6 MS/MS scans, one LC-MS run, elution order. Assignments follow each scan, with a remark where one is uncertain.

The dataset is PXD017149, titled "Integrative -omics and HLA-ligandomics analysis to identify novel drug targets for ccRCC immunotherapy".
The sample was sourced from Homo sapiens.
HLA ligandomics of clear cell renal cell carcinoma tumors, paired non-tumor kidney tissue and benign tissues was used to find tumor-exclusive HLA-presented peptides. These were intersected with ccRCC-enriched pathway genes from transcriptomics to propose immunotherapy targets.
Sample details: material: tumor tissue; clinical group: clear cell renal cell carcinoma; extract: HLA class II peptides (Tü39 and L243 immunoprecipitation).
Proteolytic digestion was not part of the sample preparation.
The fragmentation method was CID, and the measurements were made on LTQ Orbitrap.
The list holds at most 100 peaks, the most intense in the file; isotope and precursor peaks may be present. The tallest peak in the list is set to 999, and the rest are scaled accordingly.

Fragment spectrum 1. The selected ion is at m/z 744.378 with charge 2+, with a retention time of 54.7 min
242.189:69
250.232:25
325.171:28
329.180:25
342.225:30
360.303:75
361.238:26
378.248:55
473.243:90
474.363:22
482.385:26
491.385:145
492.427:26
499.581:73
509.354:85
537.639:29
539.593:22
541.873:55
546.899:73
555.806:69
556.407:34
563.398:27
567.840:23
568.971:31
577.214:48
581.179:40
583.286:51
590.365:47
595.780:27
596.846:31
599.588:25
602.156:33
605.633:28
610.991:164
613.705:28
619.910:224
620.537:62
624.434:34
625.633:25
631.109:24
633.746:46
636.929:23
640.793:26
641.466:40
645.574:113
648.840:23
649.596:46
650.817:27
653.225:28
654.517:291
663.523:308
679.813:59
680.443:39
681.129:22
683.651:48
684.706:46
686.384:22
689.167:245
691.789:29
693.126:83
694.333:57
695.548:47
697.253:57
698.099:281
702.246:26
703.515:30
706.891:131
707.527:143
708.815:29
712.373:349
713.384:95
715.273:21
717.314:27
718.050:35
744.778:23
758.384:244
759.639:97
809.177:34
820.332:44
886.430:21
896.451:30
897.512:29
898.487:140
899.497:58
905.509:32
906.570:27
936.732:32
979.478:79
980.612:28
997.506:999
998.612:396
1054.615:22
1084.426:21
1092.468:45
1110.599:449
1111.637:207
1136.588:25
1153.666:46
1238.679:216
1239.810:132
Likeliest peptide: TSGVHTFPAVLQSSG 60%
Fragment annotation:
  329.180 int. LQS
  473.243 y5-H2O
  555.806 b11 2+
  583.286 b6
  706.891 b14 2+
  712.373 b7-H2O
  713.384 b7-H2O iso1
  758.384 y8
  905.509 y9
  979.478 b10-H2O
  997.506 b10
  1110.599 b11
  1238.679 b12

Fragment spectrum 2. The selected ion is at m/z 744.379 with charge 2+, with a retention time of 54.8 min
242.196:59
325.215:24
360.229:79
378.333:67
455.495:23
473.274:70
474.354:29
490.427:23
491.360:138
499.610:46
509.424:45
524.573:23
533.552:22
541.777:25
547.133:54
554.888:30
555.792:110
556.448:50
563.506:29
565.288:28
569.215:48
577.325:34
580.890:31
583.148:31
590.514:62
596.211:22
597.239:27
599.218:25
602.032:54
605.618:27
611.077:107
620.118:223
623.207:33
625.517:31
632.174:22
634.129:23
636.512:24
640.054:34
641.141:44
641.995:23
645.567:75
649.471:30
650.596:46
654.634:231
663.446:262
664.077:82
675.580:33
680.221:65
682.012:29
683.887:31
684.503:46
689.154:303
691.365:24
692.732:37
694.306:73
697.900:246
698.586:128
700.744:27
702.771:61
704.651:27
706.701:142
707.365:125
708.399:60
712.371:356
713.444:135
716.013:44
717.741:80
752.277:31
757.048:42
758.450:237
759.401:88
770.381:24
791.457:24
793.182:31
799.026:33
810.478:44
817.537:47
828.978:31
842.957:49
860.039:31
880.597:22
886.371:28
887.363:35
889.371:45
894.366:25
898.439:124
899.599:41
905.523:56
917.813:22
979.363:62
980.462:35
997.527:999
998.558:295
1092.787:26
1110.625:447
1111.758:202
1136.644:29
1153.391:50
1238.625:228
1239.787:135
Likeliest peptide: no peptide assigned

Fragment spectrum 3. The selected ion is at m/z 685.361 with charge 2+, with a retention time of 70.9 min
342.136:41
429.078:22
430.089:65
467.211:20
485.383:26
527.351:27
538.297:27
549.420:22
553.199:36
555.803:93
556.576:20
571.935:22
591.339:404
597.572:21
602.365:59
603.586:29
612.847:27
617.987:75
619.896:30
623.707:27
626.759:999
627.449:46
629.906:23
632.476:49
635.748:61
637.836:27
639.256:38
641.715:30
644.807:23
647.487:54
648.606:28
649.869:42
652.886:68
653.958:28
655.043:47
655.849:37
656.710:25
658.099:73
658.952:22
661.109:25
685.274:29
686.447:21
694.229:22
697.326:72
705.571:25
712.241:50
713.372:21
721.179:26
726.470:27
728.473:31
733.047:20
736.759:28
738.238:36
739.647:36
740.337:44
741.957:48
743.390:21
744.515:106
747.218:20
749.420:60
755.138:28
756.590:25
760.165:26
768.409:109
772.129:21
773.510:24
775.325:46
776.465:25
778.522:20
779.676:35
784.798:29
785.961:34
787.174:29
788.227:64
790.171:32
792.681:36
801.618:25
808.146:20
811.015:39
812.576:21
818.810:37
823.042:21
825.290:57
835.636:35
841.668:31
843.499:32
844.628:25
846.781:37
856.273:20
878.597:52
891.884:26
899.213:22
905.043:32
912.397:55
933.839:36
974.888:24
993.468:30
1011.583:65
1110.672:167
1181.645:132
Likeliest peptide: NPPSMVAAGSVVAAV 90%
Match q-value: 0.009
Residues whose order the peaks leave open: N1-M5, V6-A7, G9-S10, V11-A13, A14-V15
Fragment annotation:
  602.365 y7
  697.326 b7
  843.499 y10
  912.397 b10
  993.468 b11-H2O
  1181.645 b13

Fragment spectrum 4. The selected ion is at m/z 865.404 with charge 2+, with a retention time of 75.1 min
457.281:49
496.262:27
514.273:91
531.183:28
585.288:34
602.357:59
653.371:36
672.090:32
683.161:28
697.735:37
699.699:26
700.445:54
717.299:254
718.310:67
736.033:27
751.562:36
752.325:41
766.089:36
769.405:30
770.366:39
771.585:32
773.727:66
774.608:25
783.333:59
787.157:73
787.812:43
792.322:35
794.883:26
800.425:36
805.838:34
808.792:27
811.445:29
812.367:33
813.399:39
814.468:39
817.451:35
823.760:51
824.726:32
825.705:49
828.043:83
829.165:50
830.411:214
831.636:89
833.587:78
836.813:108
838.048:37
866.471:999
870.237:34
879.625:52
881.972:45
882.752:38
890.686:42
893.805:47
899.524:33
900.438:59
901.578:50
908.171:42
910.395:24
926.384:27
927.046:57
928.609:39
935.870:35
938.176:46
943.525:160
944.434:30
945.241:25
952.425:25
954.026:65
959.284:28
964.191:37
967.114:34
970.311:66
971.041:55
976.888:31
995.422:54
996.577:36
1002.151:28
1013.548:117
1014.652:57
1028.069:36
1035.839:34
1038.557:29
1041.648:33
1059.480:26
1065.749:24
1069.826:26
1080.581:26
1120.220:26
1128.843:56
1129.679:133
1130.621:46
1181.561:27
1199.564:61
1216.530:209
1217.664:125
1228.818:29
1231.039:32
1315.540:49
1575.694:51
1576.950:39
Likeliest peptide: unknown

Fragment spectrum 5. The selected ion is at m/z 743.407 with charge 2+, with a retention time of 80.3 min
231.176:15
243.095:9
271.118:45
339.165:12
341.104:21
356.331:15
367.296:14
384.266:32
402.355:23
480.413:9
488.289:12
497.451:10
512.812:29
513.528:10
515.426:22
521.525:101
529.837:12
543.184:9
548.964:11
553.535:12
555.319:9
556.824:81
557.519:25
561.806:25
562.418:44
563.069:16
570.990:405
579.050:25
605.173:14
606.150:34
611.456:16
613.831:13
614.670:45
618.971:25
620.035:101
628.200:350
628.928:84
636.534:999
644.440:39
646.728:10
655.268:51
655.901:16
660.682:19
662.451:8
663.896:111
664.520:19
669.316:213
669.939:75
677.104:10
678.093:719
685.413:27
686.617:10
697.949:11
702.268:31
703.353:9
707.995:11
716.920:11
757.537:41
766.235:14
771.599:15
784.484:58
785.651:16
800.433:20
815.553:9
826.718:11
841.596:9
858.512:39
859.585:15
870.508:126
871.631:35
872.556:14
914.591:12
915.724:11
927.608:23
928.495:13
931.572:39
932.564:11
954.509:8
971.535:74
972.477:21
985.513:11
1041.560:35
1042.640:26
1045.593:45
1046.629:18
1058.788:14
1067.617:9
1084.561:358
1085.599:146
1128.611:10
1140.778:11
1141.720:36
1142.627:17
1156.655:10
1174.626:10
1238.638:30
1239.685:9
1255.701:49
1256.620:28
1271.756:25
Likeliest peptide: VDPENFRLLGNVL 85%
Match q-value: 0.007
Residues whose order the peaks leave open: V1-D2, R7-L9, G10-N11, V12-L13
Fragment annotation:
  231.176 y2
  669.316 b12-NH3 2+
  784.484 y7
  931.572 y8
  932.564 y8 iso1
  1045.593 y9
  1084.561 b9
  1156.655 y10-H2O
  1174.626 y10
  1238.638 b11-NH3
  1271.756 y11

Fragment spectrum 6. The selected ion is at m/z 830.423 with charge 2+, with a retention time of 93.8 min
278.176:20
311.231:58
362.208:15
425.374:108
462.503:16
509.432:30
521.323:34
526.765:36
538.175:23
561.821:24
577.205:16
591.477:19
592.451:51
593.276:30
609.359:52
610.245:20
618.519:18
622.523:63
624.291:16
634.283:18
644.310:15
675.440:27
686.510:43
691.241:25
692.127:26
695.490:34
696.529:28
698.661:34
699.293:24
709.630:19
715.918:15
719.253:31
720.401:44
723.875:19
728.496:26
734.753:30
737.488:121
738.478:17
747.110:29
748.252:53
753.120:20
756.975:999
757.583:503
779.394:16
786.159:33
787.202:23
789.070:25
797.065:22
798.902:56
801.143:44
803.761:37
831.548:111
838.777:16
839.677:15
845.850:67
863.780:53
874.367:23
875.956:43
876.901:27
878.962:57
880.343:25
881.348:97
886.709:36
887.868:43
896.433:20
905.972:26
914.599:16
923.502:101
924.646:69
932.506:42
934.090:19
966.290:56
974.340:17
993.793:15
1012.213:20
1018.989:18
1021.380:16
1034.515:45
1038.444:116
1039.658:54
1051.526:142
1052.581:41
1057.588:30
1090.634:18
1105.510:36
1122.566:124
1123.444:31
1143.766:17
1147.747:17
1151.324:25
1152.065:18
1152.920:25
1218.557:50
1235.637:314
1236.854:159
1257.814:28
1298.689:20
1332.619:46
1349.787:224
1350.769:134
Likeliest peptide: LPANILDWQALNYE 70%
Fragment annotation:
  720.401 b7-NH3
  923.502 b8
  1021.380 y8-NH3
  1034.515 b9-NH3
  1038.444 y8
  1051.526 b9
  1105.510 b10-NH3
  1122.566 b10
  1235.637 b11
  1332.619 b12-NH3